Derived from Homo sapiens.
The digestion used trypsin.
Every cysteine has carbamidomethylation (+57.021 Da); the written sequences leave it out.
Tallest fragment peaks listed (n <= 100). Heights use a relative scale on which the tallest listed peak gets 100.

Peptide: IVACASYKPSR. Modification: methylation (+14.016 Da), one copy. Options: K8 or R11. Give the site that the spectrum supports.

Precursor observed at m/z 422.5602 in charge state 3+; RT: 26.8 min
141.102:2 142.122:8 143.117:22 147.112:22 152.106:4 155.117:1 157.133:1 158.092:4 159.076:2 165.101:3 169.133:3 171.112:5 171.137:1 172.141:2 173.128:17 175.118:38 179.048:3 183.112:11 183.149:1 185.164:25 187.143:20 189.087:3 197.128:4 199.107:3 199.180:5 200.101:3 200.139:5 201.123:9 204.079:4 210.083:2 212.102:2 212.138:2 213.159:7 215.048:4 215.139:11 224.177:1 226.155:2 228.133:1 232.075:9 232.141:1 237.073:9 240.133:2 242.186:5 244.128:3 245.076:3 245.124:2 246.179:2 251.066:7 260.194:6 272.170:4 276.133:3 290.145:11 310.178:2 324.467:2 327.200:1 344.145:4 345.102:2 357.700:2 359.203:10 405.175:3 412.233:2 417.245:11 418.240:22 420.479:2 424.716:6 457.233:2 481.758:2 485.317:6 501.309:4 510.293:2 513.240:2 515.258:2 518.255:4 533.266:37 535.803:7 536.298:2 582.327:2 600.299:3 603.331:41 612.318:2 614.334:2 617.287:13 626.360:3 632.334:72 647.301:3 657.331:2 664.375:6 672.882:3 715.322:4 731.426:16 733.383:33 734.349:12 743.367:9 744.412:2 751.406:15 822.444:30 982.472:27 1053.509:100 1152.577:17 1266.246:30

Placement on K8 fits y1 at 175.118 and y3 at 359.203; placement on R11 does not. The site turns out to be K8: IVACASYK[Methyl]PSR.

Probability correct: 90%
Matched peaks: 158.092 -> y1-NH3, 175.118 -> y1, 185.164 -> a2, 213.159 -> b2, 245.124 -> y2-NH3, 327.200 -> K[Methyl]PS internal, 359.203 -> y3, 501.309 -> y4, 515.258 -> b5, 518.255 -> y9-H2O++, 664.375 -> y5, 751.406 -> y6, 822.444 -> y7, 982.472 -> y8, 1053.509 -> y9, 1152.577 -> y10